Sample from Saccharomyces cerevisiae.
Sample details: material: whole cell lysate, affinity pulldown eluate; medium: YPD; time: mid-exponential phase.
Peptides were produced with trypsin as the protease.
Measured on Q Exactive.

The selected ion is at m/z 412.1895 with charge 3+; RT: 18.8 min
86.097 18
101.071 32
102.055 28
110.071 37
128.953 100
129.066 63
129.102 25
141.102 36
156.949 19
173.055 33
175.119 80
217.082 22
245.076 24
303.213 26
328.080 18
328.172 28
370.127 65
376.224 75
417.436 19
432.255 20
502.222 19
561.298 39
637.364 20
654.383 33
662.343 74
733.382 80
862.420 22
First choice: AGDEEATEEKR
P(correct): 0.99
Lower-ranked matches: none close
Calculated monoisotopic mass: 1233.5473 Da; Bond coverage: 8 of 10; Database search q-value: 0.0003; From protein: Enhancer of translation termination 1 (ETT1, Q08421); Position in protein: 119-129; Protein's organism: Saccharomyces cerevisiae; Precursor neutral mass: 1233.547 Da; Stretches of unproven order: A1-G2, D3-E4
Peaks accounted for:
| m/z | ion |
|---|---|
| 175.119 | y1+ +R |
| 303.213 | y2+ +K |
| 432.255 | y3+ +E |
| 561.298 | y4+ +E |
| 662.343 | y5+ +T |
| 733.382 | y6+ +A |
| 862.420 | y7+ +E |
| 129.066 | b2+ +AG |
| 101.071 | a2+ |
| 173.055 | int. GD |
| 217.082 | int. DE-CO |
| 245.076 | int. DE |
| 102.055 | imm E |